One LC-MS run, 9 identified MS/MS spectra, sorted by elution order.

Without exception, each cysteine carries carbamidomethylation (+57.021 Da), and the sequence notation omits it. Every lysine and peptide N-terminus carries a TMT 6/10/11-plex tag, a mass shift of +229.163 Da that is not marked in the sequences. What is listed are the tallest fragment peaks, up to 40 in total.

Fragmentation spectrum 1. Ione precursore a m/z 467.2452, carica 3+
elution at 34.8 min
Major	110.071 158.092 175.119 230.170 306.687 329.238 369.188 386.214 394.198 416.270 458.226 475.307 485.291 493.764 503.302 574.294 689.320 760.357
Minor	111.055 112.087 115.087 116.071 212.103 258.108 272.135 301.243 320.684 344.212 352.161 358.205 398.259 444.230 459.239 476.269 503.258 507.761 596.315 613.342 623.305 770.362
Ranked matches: {"NDRGDQVPNR": "99%"}
Mods: only the fixed ones
Residues whose order the peaks leave open: R3-D5, P8-N9
Peak annotations: 112.087 is imm(R-NH3), 158.092 is y1-NH3, 175.119 is y1, 230.170 is cleaved tag, 272.135 is y2-NH3, 344.212 is b1, 369.188 is y3-NH3, 386.214 is y3, 394.198 is b5(2+), 458.226 is b6(2+), 459.239 is b2, 507.761 is b7(2+), 596.315 is y5-NH3, 613.342 is y5, 770.362 is b5-NH3

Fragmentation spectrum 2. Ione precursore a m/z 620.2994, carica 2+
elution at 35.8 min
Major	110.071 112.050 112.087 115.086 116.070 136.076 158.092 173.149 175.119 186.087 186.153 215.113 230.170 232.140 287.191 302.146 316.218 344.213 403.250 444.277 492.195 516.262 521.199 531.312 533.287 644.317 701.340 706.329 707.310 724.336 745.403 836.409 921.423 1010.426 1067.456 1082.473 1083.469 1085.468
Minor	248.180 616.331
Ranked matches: {"GGGDQGYGSGR": "99%"}
Mods: only the fixed ones
Residues whose order the peaks leave open: G3-D4, Y7-G8
Peak annotations: 112.087 is imm(R-NH3), 136.076 is imm(Y), 158.092 is y1-NH3, 175.119 is y1, 186.087 is int(QG), 215.113 is y2-NH3, 230.170 is cleaved tag, 232.140 is y2, 287.191 is b1, 302.146 is y3-NH3, 316.218 is a2, 344.213 is b2, 516.262 is b4, 644.317 is b5, 701.340 is b6, 706.329 is y7-H2O, 707.310 is y7-NH3, 724.336 is y7, 921.423 is b8

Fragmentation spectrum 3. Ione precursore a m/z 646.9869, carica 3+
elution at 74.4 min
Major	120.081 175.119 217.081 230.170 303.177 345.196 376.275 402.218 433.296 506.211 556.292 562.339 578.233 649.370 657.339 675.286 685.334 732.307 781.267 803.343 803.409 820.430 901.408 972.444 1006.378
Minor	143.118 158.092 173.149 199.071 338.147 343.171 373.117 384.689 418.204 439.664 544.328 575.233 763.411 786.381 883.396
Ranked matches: {"DGPGETDAFGNSEGK": "99%"}
Mods: only the fixed ones
Residues whose order the peaks leave open: P3-G4
Peak annotations: 120.081 is imm(F), 199.071 is int(TD-H2O), 217.081 is int(TD), 230.170 is cleaved tag, 345.196 is b1, 376.275 is y1, 402.218 is b2, 433.296 is y2, 544.328 is y3-H2O, 556.292 is b4, 562.339 is y3, 649.370 is y4, 657.339 is a5, 685.334 is b5, 763.411 is y5, 786.381 is b6, 803.409 is y6-NH3, 820.430 is y6, 883.396 is b7-H2O, 901.408 is b7, 972.444 is b8

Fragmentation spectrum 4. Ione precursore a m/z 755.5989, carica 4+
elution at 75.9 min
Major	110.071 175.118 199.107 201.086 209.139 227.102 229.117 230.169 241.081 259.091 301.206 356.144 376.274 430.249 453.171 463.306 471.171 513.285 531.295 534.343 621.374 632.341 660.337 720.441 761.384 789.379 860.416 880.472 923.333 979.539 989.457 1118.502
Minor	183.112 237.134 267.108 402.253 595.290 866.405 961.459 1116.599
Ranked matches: {"AETEEAEEPEEDGEEHVCVSASK": "99%"}
Mods: only the fixed ones
Residues whose order the peaks leave open: P9-E15
Peak annotations: 110.071 is imm(H), 199.107 is int(EP-CO), 201.086 is int(EA), 209.139 is int(HV-CO), 227.102 is int(EP), 230.169 is cleaved tag, 237.134 is int(HV), 241.081 is int(EE-H2O), 259.091 is int(EE), 267.108 is int(EH), 301.206 is b1, 356.144 is int(EEP), 376.274 is y1, 402.253 is a2, 430.249 is b2, 453.171 is int(GEEH), 463.306 is y2, 471.171 is int(PEED), 513.285 is b3-H2O, 531.295 is b3, 534.343 is y3, 621.374 is y4, 632.341 is a4, 660.337 is b4, 720.441 is y5, 761.384 is a5, 789.379 is b5, 860.416 is b6, 880.472 is y6, 961.459 is a7, 979.539 is y7, 989.457 is b7, 1116.599 is y8, 1118.502 is b8

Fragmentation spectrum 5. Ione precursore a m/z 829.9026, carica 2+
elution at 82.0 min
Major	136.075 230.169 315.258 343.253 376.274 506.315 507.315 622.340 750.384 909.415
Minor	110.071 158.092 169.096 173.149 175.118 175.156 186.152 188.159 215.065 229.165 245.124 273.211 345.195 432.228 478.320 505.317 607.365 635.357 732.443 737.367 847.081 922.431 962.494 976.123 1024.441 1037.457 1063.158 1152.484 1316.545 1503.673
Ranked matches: {"IYEDGDDDMK": "99%"}
Mods: only the fixed ones
Residues whose order the peaks leave open: G5-D6
Peak annotations: 136.075 is imm(Y), 230.169 is cleaved tag, 315.258 is a1, 343.253 is b1, 376.274 is y1, 478.320 is a2, 506.315 is b2, 507.315 is y2, 607.365 is a3, 622.340 is y3, 635.357 is b3, 737.367 is y4, 750.384 is b4, 909.415 is y6, 922.431 is b6, 1024.441 is y7, 1037.457 is b7, 1152.484 is b8, 1316.545 is y9

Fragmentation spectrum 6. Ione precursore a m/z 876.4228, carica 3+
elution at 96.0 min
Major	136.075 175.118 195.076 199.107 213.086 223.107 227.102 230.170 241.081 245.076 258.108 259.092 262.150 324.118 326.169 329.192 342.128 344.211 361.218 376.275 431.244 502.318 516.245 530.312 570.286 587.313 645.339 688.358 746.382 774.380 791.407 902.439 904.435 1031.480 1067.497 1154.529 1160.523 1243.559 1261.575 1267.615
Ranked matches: {"NSVDEQEETVISYESTPEVSR": "99%"}
Mods: only the fixed ones
Residues whose order the peaks leave open: E14-S15, P17-E18
Peak annotations: 136.075 is imm(Y), 175.118 is y1, 199.107 is int(TP), 227.102 is int(PE), 230.170 is cleaved tag, 241.081 is int(EE-H2O), 245.076 is int(DE), 258.108 is int(EQ), 259.092 is int(EE), 262.150 is y2, 326.169 is int(PEV), 344.211 is b1, 361.218 is y3, 431.244 is b2, 502.318 is a3, 530.312 is b3, 570.286 is y5-NH3, 587.313 is y5, 645.339 is b4, 688.358 is y6, 746.382 is a5, 774.380 is b5, 902.439 is b6, 904.435 is y8, 1031.480 is b7, 1067.497 is y9, 1154.529 is y10, 1160.523 is b8, 1243.559 is b9-H2O, 1261.575 is b9, 1267.615 is y11

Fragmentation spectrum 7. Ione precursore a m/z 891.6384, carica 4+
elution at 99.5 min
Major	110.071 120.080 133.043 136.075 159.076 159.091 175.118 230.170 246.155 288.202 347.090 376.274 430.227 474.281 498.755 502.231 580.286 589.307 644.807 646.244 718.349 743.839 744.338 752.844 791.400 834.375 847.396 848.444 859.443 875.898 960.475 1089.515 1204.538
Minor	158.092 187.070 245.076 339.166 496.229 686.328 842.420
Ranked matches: {"RTEQDHYETDYTTGGESCDELEEDWIR": "99%"}
Mods: only the fixed ones
Residues whose order the peaks leave open: R1-D5, T9-D10, T12-C18
Peak annotations: 110.071 is imm(H), 133.043 is imm(C(cam)), 136.075 is imm(Y), 158.092 is y1-NH3, 159.076 is int(TG), 159.091 is imm(W), 175.118 is y1, 187.070 is int(GE), 230.170 is cleaved tag, 245.076 is int(DE), 288.202 is y2, 430.227 is b5(2+), 474.281 is y3, 498.755 is b6(2+), 502.231 is b10(3+), 580.286 is b7(2+), 589.307 is y4, 644.807 is b8(2+), 686.328 is b9-H2O(2+), 718.349 is y5, 743.839 is b10-H2O(2+), 744.338 is b10-NH3(2+), 752.844 is b10(2+), 834.375 is b11(2+), 842.420 is b5-NH3, 847.396 is y6, 859.443 is b5, 875.898 is b12-H2O(2+), 960.475 is y7, 1089.515 is y8, 1204.538 is y9

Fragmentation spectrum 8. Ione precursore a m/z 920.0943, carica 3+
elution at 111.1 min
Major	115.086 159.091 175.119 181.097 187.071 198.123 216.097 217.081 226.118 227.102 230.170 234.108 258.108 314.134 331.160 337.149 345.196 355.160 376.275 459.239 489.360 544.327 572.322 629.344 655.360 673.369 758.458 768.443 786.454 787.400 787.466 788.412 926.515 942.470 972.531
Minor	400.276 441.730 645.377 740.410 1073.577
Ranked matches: {"DNLTLWTADNAGEEGGEAPQEPQS": "90%"}
Mods: only the fixed ones
Residues whose order the peaks leave open: A8-E21, Q23-S24
Peak annotations: 159.091 is imm(W), 187.071 is int(AD), 198.123 is int(PQ-CO), 216.097 is y2-H2O, 217.081 is y2-NH3, 226.118 is int(PQ), 227.102 is int(EP), 230.170 is cleaved tag, 234.108 is y2, 258.108 is int(QE), 314.134 is y3-NH3, 331.160 is y3, 337.149 is int(PQE-H2O), 345.196 is b1, 355.160 is int(PQE), 459.239 is b2, 544.327 is a3, 572.322 is b3, 645.377 is a4, 655.360 is b4-H2O, 673.369 is b4, 758.458 is a5, 768.443 is b5-H2O, 786.454 is b5, 972.531 is b6, 1073.577 is b7

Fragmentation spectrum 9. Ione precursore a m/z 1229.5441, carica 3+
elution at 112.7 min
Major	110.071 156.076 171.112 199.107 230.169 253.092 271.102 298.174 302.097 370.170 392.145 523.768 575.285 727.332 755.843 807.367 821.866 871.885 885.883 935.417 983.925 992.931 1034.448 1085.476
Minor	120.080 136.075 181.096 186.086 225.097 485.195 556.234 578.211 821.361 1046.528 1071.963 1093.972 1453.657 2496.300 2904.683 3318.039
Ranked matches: {"TEDSIRDYEDGMEVDTTPTVAGQFEDADVDH": "90%"}
Mods: only the fixed ones
Residues whose order the peaks leave open: T1-D3, S4-D7, Y8-D10, P18-D26
Peak annotations: 110.071 is imm(H), 120.080 is imm(F), 136.075 is imm(Y), 156.076 is y1, 171.112 is int(VA), 181.096 is int(TP-H2O), 186.086 is int(GQ), 199.107 is int(TP), 230.169 is cleaved tag, 253.092 is y2-H2O, 271.102 is y2, 298.174 is int(PTV), 302.097 is int(EDG), 370.170 is y3, 392.145 is int(FED), 485.195 is y4, 523.768 is b7(2+), 556.234 is y5, 575.285 is b3, 727.332 is b10(2+), 755.843 is b11(2+), 821.361 is b12(2+), 821.866 is b12(2+) 13C, 885.883 is b13(2+), 935.417 is b14(2+), 983.925 is b15-H2O(2+), 992.931 is b15(2+), 1034.448 is b16-H2O(2+), 1046.528 is b7, 1093.972 is b17(2+), 1453.657 is b10

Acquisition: Origin (species): Homo sapiens. Experimental condition: strain: HuCCT1; material: biliary tract cancer cells; extract: whole proteome. enzyme=trypsin. The instrument in this experiment was Q Exactive.